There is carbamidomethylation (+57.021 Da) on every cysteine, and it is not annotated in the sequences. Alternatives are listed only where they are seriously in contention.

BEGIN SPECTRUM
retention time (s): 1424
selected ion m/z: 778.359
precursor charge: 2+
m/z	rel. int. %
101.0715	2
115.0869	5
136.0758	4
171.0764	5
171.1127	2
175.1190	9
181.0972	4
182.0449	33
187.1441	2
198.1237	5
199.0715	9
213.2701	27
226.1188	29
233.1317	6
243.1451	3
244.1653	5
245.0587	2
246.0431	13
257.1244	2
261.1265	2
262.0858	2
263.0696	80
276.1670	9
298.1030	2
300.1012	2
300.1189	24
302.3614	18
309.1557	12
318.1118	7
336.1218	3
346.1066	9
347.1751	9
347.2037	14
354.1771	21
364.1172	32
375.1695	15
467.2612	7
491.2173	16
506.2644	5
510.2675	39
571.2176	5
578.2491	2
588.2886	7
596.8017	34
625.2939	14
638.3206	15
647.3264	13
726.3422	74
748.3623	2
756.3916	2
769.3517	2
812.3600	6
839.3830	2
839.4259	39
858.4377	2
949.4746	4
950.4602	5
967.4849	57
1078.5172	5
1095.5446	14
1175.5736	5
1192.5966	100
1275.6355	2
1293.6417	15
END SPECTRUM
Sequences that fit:
  DM(ox)TPQQITDYATR (99%)
Bonds covered: 11 of 12 | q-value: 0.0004 | Measured neutral mass: 1554.703 Da | Order taken from the database: D1-M2
Fragment annotation: 101.0715 = Imm-Q | 136.0758 = Imm-Y | 175.1190 = y1 | 198.1237 = int(PQ-CO) | 199.0715 = b2-CH4SO | 226.1188 = int(PQ) | 245.0587 = b2-H2O | 257.1244 = int(QQ) | 263.0696 = b2 | 276.1670 = y2 | 300.1189 = b3-CH4SO | 336.1218 = a3 | 346.1066 = b3-H2O | 347.2037 = y3 | 354.1771 = int(PQQ) | 364.1172 = b3 | 467.2612 = int(PQQI) | 510.2675 = y4 | 571.2176 = b5-H2O | 588.2886 = y10-NH3(2+) | 596.8017 = y10(2+) | 625.2939 = y5 | 638.3206 = y11-H2O(2+) | 647.3264 = y11(2+) | 726.3422 = y6 | 769.3517 = parent-H2O(2+) | 812.3600 = b7-H2O | 839.4259 = y7 | 949.4746 = y8-H2O | 950.4602 = y8-NH3 | 967.4849 = y8 | 1078.5172 = y9-NH3 | 1095.5446 = y9 | 1175.5736 = y10-NH3 | 1192.5966 = y10 | 1275.6355 = y11-H2O | 1293.6417 = y11

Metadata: The sample was obtained from Legionella pneumophila. Digestion: trypsin. Note that the data were acquired on Q Exactive with HCD fragmentation.